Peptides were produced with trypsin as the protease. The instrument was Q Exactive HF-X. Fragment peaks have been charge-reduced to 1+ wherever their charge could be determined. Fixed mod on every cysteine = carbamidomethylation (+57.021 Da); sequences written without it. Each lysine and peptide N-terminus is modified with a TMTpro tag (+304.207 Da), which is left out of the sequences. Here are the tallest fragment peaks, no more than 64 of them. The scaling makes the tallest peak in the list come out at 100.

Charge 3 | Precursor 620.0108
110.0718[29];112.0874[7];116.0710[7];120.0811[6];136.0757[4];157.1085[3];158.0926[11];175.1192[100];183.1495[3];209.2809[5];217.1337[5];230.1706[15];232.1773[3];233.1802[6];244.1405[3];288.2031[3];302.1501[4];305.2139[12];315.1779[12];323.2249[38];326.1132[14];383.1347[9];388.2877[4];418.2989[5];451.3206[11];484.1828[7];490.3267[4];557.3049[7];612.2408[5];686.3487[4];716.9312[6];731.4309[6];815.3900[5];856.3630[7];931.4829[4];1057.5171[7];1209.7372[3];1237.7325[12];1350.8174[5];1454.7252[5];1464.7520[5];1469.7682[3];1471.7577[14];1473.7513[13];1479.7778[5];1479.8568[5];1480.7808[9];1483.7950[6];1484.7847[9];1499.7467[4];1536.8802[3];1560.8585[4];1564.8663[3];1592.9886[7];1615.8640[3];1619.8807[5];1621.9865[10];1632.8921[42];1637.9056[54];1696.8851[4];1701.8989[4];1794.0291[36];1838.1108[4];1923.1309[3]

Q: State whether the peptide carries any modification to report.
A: Yes. Modification list: oxidation on M9.

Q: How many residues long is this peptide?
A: 10 residues in total.

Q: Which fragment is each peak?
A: y1 +R (175.12); b3 2+ +KLE (490.33); b5 +EE (1237.73); b6 +L (1350.82); b7 +E (1479.86); b8 +G (1536.88); y1-H2O (157.11); y1-NH3 (158.09); y3-CH4SO (315.18); y5-CH4SO (557.30); y5-H2O 2+ (302.15); y6-CH4SO (686.35); y7-CH4SO (815.39); y9-CH4SO (1057.52); b7-H2O 2+ (731.43); a5 (1209.74); Imm-R-NH3 (112.09); intact tag (305.21)

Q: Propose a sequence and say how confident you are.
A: KLEEELEGM(ox)R
Match confidence: strong

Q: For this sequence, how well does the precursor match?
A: The calculated m/z is 620.0127, so the error is -3.1 ppm.

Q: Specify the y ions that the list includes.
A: y1.

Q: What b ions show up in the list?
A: b3, b5, b6, b7 and b8.